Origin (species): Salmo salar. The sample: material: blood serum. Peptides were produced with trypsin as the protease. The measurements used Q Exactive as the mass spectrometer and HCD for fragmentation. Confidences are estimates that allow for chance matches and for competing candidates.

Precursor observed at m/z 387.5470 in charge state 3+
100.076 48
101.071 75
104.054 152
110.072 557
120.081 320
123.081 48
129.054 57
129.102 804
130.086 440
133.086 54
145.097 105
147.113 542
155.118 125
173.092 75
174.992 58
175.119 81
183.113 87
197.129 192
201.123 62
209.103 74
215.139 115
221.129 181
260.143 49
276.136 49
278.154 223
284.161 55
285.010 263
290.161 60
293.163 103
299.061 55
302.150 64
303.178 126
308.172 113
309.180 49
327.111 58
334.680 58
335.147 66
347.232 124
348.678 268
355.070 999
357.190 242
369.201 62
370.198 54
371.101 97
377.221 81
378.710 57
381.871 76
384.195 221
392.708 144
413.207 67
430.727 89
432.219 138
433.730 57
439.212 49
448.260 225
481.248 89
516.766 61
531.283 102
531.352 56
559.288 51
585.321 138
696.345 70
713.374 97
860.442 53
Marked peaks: 101.07 -> immonium Q | 104.05 -> immonium M | 110.07 -> immonium H | 120.08 -> immonium F | 129.10 -> y1-H2O+ | 130.09 -> y1-NH3+ | 145.10 -> internal-AT-CO | 147.11 -> y1+ | 173.09 -> internal-AT | 183.11 -> b2-NH3+ | 209.10 -> internal-HA | 260.14 -> y2-H2O+ | 276.14 -> internal-FQ | 278.15 -> y2+ | 284.16 -> b3-NH3+ | 293.16 -> y5++ | 308.17 -> internal-HAV | 348.68 -> b6-NH3++ | 357.19 -> b6++ | 377.22 -> y3+ | 381.87 -> p-NH3+++ | 384.20 -> b7-NH3++ | 392.71 -> b7++ | 430.73 -> y7++ | 433.73 -> b8-NH3++ | 439.21 -> internal-HAVM | 448.26 -> b4+ | 481.25 -> y8++ | 516.77 -> y9++ | 559.29 -> b5-NH3+ | 585.32 -> y5+ | 696.35 -> b6-NH3+ | 713.37 -> b6+ | 860.44 -> y7+
Peptide call: KATFQHAVMK 99%
Molecular formula: C52H85N15O13S; Matched intensity: 62%; Bond coverage: 9 of 9; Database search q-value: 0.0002; Protein match: Albumin 1 (alb1, P21848)